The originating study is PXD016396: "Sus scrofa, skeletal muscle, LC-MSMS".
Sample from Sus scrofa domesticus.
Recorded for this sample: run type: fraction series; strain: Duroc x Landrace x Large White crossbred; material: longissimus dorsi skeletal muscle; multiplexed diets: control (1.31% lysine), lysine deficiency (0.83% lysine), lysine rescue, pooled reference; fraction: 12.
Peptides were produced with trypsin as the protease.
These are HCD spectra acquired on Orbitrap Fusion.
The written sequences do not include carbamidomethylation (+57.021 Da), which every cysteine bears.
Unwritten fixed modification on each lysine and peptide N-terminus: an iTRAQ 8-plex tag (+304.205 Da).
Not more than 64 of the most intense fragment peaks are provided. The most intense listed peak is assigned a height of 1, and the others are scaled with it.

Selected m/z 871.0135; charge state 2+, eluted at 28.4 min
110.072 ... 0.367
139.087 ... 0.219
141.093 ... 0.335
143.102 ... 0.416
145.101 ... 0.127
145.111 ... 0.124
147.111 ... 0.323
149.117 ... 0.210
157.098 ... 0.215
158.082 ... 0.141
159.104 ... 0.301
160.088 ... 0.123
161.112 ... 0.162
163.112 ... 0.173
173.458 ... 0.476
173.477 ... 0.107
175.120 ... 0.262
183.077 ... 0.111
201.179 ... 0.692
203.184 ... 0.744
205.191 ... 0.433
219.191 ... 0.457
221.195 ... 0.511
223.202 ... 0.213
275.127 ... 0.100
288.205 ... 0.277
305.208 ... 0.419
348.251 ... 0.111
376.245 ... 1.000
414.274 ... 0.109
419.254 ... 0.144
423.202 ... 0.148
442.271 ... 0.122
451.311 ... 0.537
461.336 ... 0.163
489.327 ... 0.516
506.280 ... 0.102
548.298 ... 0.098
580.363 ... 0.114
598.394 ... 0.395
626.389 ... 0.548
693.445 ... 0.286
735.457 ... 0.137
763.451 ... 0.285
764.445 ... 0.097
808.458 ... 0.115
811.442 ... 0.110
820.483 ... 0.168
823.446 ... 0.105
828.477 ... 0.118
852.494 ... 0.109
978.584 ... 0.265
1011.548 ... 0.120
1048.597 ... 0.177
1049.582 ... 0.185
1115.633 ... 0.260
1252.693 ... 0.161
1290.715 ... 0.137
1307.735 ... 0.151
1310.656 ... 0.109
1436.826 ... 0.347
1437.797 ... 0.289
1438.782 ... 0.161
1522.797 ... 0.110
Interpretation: ALHHGIDLEK 99%
Modifications: only the fixed ones
Chemical formula: C64[13C]14H129N21[15N]2O21
Calculated monoisotopic mass: 1740.0144 Da
Explained intensity: 36%
Bonds covered: 9 of 9
Measured neutral mass: 1740.012 Da
Annotated peaks:
110.072 ... 0.367 <immonium H>
139.087 ... 0.219 <unknown>
141.093 ... 0.335 <unknown>
143.102 ... 0.416 <unknown>
145.101 ... 0.127 <unknown>
145.111 ... 0.124 <unknown>
147.111 ... 0.323 <unknown>
149.117 ... 0.210 <unknown>
157.098 ... 0.215 <unknown>
158.082 ... 0.141 <unknown>
159.104 ... 0.301 <unknown>
160.088 ... 0.123 <unknown>
161.112 ... 0.162 <unknown>
163.112 ... 0.173 <unknown>
173.458 ... 0.476 <unknown>
173.477 ... 0.107 <unknown>
175.120 ... 0.262 <unknown>
183.077 ... 0.111 <unknown>
201.179 ... 0.692 <unknown>
203.184 ... 0.744 <unknown>
205.191 ... 0.433 <unknown>
219.191 ... 0.457 <unknown>
221.195 ... 0.511 <unknown>
223.202 ... 0.213 <unknown>
275.127 ... 0.100 <unknown>
288.205 ... 0.277 <unknown>
305.208 ... 0.419 <unknown>
348.251 ... 0.111 <a1>
376.245 ... 1.000 <b1>
414.274 ... 0.109 <unknown>
419.254 ... 0.144 <unknown>
423.202 ... 0.148 <unknown>
442.271 ... 0.122 <unknown>
451.311 ... 0.537 <y1>
461.336 ... 0.163 <a2>
489.327 ... 0.516 <b2>
506.280 ... 0.102 <unknown>
548.298 ... 0.098 <unknown>
580.363 ... 0.114 <y2>
598.394 ... 0.395 <a3>
626.389 ... 0.548 <b3>
693.445 ... 0.286 <y3>
735.457 ... 0.137 <a4>
763.451 ... 0.285 <b4>
764.445 ... 0.097 <unknown>
808.458 ... 0.115 <y4>
811.442 ... 0.110 <unknown>
820.483 ... 0.168 <b5>
823.446 ... 0.105 <unknown>
828.477 ... 0.118 <unknown>
852.494 ... 0.109 <unknown>
978.584 ... 0.265 <y6>
1011.548 ... 0.120 <unknown>
1048.597 ... 0.177 <b7>
1049.582 ... 0.185 <unknown>
1115.633 ... 0.260 <y7>
1252.693 ... 0.161 <y8>
1290.715 ... 0.137 <b9>
1307.735 ... 0.151 <unknown>
1310.656 ... 0.109 <unknown>
1436.826 ... 0.347 <unknown>
1437.797 ... 0.289 <unknown>
1438.782 ... 0.161 <unknown>
1522.797 ... 0.110 <unknown>